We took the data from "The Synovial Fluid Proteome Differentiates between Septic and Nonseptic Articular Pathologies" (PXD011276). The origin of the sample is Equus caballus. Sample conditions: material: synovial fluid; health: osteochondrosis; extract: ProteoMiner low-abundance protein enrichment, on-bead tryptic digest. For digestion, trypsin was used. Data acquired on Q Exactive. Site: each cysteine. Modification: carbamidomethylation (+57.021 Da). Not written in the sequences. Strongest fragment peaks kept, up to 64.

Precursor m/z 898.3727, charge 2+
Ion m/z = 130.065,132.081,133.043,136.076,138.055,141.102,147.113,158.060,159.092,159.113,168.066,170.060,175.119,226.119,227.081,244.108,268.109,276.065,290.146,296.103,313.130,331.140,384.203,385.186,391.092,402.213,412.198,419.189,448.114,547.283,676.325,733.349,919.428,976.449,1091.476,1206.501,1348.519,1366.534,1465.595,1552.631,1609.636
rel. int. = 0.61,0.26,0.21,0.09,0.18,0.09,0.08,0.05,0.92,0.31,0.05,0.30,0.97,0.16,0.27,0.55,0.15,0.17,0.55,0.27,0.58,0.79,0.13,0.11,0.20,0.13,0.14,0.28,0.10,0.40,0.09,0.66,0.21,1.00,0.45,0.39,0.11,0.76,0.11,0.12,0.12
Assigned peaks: 175.119 -> y1 +R; 290.146 -> y2 +D; 419.189 -> y3 +E; 547.283 -> y4 +K; 676.325 -> y5 +E; 733.349 -> y6 +G; 919.428 -> y7 +W; 976.449 -> y8 +G; 1091.476 -> y9 +D; 1206.501 -> y10 +D; 1366.534 -> y11 +C; 1465.595 -> y12 +V; 1552.631 -> y13 +S; 244.108 -> b2 +WG; 331.140 -> b3 +S; 1348.519 -> y11-H2O; 313.130 -> b3-H2O; 412.198 -> b4-H2O; 276.065 -> internal CD; 391.092 -> internal CDD; 448.114 -> internal CDDG; 133.043 -> Imm-C(cam); 159.092 -> Imm-W
Call: WGSVCDDGWGEKEDR
Certainty: 0.99
Lower-ranked matches: -
Calculated monoisotopic mass: 1794.7268 Da; Mass error: +2.3 ppm; Bond coverage: 13 of 14; Protein match: CD5 molecule like (CD5L, A0A9L0TP99); Location: 299-313; Protein's organism: Equus caballus; Precursor neutral mass: 1794.731 Da